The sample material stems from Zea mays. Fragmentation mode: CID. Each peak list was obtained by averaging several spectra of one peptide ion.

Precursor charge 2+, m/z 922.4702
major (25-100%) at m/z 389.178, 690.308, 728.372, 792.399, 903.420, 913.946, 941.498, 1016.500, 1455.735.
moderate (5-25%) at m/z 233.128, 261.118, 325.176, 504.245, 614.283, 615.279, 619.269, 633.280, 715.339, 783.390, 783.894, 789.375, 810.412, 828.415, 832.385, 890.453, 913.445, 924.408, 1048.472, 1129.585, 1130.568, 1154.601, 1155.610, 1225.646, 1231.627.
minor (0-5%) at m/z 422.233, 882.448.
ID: M(ox)IQPQTLLNVADNSGAR
Probability correct: 0.99
Intensity explained: 86%
From protein: Large ribosomal subunit protein uL14c (rpl14, P08529)
Protein positions: 1-17
Protein's organism: Zea mays
Residues whose order the peaks leave open: M1-I2, P4-Q5, N13-R17
What each peak is:
233.128 → a_2
261.118 → b_2
389.178 → b_3
422.233 → b_4-CH4SO
504.245 → y_5
614.283 → b_5
619.269 → y_6
690.308 → y_7
715.339 → b_6
728.372 → y_14^2
783.390 → y_15-H2O^2
783.894 → y_15-NH3^2
789.375 → y_8
792.399 → y_15^2
810.412 → b_7-H2O
828.415 → b_7
890.453 → precursor-CH4SO^2
903.420 → y_9
913.445 → precursor-H2O^2
913.946 → precursor-NH3^2
941.498 → b_8
1016.500 → y_10
1129.585 → y_11
1154.601 → b_10
1225.646 → b_11
1455.735 → y_14